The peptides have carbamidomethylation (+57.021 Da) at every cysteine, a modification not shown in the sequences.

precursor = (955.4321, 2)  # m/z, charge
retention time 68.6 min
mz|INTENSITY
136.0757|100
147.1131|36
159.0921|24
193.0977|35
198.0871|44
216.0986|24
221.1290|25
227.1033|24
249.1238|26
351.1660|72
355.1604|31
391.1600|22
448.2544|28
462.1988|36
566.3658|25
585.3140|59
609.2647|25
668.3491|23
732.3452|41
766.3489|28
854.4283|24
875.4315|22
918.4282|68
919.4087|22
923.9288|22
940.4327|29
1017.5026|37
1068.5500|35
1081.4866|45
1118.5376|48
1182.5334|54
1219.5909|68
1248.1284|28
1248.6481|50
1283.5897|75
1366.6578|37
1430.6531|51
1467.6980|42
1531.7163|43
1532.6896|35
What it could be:
- ASGYTFTTYWM(ox)HW(ox)VK [0.70]
Neutral mass: 1908.850 Da
Ion assignments: 136.0757: immonium Y, 147.1131: y1, 159.0921: immonium W, 198.0871: b3-H2O, 216.0986: b3, 221.1290: int TF-CO, 249.1238: int TF, 448.2544: y3, 462.1988: b5-H2O, 585.3140: y4, 609.2647: b6-H2O, 668.3491: y5-CH4SO, 732.3452: y5, 766.3489: y11++, 854.4283: y6-CH4SO, 918.4282: y6, 1081.4866: y7, 1118.5376: y8-CH4SO, 1182.5334: y8, 1219.5909: y9-CH4SO, 1283.5897: y9, 1366.6578: y10-CH4SO, 1430.6531: y10, 1467.6980: y11-CH4SO, 1531.7163: y11

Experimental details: The sample analysed here came from Mus musculus. The proteins were cleaved with trypsin. Instrument: Q Exactive HF (fragmentation by HCD).